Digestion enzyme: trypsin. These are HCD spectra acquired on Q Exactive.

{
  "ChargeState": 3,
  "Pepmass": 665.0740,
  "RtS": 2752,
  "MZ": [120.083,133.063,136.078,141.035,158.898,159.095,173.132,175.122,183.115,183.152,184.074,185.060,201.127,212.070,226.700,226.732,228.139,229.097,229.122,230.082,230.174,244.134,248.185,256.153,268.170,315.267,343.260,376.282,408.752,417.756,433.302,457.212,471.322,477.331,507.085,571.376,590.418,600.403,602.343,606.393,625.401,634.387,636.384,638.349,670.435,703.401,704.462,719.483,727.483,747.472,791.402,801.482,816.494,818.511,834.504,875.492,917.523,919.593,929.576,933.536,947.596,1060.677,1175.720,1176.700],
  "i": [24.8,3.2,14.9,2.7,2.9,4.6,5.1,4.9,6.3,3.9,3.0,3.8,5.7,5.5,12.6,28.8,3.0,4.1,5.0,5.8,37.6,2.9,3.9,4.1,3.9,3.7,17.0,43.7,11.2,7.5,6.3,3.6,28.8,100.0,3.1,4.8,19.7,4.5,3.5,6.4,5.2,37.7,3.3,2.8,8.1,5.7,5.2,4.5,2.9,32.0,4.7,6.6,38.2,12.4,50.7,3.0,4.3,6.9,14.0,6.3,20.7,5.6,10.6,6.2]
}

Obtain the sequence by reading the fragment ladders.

Precursor: m/z 665.0740; charge: 3+; neutral mass: 1992.200 Da.

y ladder as read from the C-terminus, with water plus a proton (19.018) as the base:
y1 376.282: +357.264 = K(+229.16)
y2 477.331: +101.049 = T
y3 590.418: +113.087 = L/I
y4 704.462: +114.044 = N
y5 818.511: +114.049 = N
y6 933.536: +115.025 = D
The gap from the last y ion to the whole peptide (MH+) is 1059.67, which corresponds to an unresolved gap

Beginning at a proton (1.007), read the b ions from the N-terminus:
b1 343.260: +342.253 = L/I with the terminal +229.16
b2 471.322: +128.062 = Q
b3 634.387: +163.065 = Y
b4 747.472: +113.085 = L/I
b5 834.504: +87.032 = S
b6 947.596: +113.092 = L/I
b7 1060.677: +113.081 = L/I
b8 1175.720: +115.043 = D

Sequence matched: [TMT6plex]-LQYLSLLDNNITK[TMT6plex] (theoretical mass 1992.166 Da). Telling L from I takes more than these masses.

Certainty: very high, 99%
Assignments:
ion	m/z
y1+	376.282
y2+	477.331
y3+	590.418
y4+	704.462
y5+	818.511
y6+	933.536
b1+	343.260
b2+	471.322
b3+	634.387
b4+	747.472
b5+	834.504
b6+	947.596
b7+	1060.677
b8+	1175.720
y5-NH3+	801.482
b5-H2O+	816.494
b6-H2O+	929.576
a1+	315.267
a3+	606.393
a4+	719.483
a6+	919.593
internal LS-CO	173.132
internal LS-H2O	183.115
internal LS	201.127
internal NI	228.139
internal NN	229.097
internal LD	229.122
internal DN	230.082
internal LDNN	457.212
imm Y	136.078
cleaved tag	230.174